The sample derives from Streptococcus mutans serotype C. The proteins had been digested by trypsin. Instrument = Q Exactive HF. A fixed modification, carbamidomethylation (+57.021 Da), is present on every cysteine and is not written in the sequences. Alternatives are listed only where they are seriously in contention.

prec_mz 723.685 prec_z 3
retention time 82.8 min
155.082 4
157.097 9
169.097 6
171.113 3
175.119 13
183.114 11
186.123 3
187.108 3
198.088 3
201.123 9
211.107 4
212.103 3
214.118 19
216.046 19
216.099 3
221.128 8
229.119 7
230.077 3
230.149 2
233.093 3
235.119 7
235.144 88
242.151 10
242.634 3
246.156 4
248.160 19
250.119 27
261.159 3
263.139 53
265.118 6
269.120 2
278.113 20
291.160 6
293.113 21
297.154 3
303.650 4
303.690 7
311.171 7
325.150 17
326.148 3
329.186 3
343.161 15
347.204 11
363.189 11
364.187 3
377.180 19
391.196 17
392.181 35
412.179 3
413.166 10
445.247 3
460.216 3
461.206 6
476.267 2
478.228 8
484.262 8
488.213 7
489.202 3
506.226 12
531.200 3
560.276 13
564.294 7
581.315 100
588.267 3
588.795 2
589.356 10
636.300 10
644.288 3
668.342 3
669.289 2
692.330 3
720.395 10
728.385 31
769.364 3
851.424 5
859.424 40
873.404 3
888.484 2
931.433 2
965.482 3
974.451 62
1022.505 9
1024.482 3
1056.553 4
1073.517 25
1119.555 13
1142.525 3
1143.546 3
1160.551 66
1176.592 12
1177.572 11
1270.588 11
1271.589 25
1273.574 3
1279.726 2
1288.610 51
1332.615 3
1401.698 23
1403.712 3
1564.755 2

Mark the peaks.
y1 +R at 175.119, y2 +A at 246.156, y3 +T at 347.204, y4 +H at 484.262, y4(2+) at 242.634, y5 +P at 581.315, y5(2+) at 291.160, y6 +F at 728.385, y7 +M at 859.424, y8 +D at 974.451, y9 +V at 1073.517, y10 +S at 1160.551, y11 +Q at 1288.610, y12 +I at 1401.698, y13 +Y at 1564.755, b2 +VY at 263.139, b3 +E at 392.181, y5-NH3 at 564.294, y11-H2O at 1270.588, y11-NH3 at 1271.589, y11-NH3(2+) at 636.300, b5-NH3 at 588.267, a2 at 235.144, a3 at 364.187, int. SV-H2O at 169.097, int. VN-CO at 186.123, int. SV at 187.108, int. QS-H2O at 198.088, int. EV-CO at 201.123, int. EV-H2O at 211.107, int. VN at 214.118, int. QS at 216.099, int. EV at 229.119, int. PH at 235.119, int. IQ at 242.151, int. NY-CO at 250.119, int. YE-CO at 265.118, int. NY at 278.113, int. YE at 293.113, int. EVN-H2O at 325.150, int. EVN at 343.161, int. VNY at 377.180, int. NYI at 391.196, int. YEVN at 506.226

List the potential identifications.
1. VYEVNYIQSVDMFPHTAR (prob. 0.95)

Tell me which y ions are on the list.
y1, y2, y3, y4, y5, y6, y7, y8, y9, y10, y11, y12 and y13.

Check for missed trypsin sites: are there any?
There are none.